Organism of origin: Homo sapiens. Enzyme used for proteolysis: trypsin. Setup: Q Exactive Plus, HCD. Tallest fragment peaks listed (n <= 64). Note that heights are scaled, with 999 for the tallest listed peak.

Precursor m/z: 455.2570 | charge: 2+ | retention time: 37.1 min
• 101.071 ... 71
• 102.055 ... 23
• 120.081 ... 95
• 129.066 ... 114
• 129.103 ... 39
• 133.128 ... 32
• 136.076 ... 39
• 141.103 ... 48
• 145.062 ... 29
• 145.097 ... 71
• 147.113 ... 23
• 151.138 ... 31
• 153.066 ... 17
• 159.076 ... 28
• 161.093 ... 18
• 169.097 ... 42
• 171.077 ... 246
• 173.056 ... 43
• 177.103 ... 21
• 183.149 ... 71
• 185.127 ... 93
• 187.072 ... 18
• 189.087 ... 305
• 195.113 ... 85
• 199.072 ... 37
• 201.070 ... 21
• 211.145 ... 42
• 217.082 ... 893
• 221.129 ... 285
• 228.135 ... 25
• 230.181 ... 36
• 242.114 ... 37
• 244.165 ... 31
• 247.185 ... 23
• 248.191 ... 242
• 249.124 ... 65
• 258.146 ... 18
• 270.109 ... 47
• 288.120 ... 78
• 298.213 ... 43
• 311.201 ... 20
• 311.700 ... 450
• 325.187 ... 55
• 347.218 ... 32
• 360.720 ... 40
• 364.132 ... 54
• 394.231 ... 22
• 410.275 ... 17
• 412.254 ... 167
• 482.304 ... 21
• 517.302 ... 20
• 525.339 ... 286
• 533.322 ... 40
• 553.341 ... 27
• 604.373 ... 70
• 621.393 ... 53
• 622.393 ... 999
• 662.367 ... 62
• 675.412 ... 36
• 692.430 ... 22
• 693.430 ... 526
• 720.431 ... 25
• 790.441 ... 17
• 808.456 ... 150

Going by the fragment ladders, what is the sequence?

For precursor m/z 455.2570 and charge 2+: neutral mass 908.499 Da.

With water plus a proton (19.018) as the starting point, the y ladder from the C-terminus reads:
y1 185.127: +166.109 = R(+10.01)
y2 298.213: +113.086 = L/I
y3 412.254: +114.041 = N
y4 525.339: +113.085 = L/I
y5 622.393: +97.054 = P
y6 693.430: +71.037 = A
y7 808.456: +115.026 = D
Delta (MH+ - last y): 101.05 = T

b ladder (N-terminus first), start = proton (1.007):
b2 217.082: +216.075 = a mass that would fit C + L/I, or D + T, or E + S
b3 288.120: +71.038 = A

The matched peptide is TDAPLNIR[+10.0083], calculated mass 908.495 Da. Note that the steps do not separate L from I.

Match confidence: 0.99
Assignments: 141.103 [internal-AP-28], 159.076 [internal-DA-28], 169.097 [internal-AP], 183.149 [internal-PL-28], 185.127 [y1], 187.072 [internal-DA], 189.087 [a2], 199.072 [b2-18], 211.145 [internal-PL], 217.082 [b2], 228.135 [internal-LN], 270.109 [b3-18], 288.120 [b3], 298.213 [y2], 311.700 [y5^2+], 325.187 [internal-PLN], 347.218 [y6^2+], 412.254 [y3], 525.339 [y4], 622.393 [y5], 693.430 [y6], 790.441 [y7-18], 808.456 [y7]